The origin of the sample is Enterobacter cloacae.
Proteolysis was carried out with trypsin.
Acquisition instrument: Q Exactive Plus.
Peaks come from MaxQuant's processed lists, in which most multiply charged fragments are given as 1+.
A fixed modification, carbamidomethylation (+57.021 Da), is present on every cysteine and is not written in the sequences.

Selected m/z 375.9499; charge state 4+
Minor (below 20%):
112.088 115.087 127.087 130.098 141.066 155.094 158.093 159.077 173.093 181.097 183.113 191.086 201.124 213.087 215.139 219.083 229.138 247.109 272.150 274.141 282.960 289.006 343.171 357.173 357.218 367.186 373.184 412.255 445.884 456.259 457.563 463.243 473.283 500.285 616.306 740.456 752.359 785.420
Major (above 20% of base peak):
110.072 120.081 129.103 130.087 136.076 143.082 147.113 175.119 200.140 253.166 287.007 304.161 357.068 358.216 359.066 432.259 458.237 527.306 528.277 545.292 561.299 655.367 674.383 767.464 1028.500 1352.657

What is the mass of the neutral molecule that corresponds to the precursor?
The expression (m/z − 1.00728) × 4 evaluates to 1499.770 Da.

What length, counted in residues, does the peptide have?
12 residues in total.

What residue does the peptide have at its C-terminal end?
Arginine (R)

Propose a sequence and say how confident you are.
1. IRGEQNELEKER: 0.99

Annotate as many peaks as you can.
y1 (175.12), y3 (432.26), y4 (561.30), y5 (674.38), y8-NH3 (1028.50), y2 (304.16), b2-NH3 (253.17), b4 (456.26), y10++ (616.31), y6-H2O (785.42), y1-NH3 (158.09), y4-H2O++ (272.15), b2-NH3++ (127.09), internal-RGE (343.17), immonium R-NH3 (112.09), y11+++ (463.24)

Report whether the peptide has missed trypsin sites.
2: after R2 and K10.

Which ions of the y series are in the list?
y1, y2, y3, y4, y5, y10 and y11.

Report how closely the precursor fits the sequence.
Theory gives m/z 375.9496; the error is then +0.8 ppm.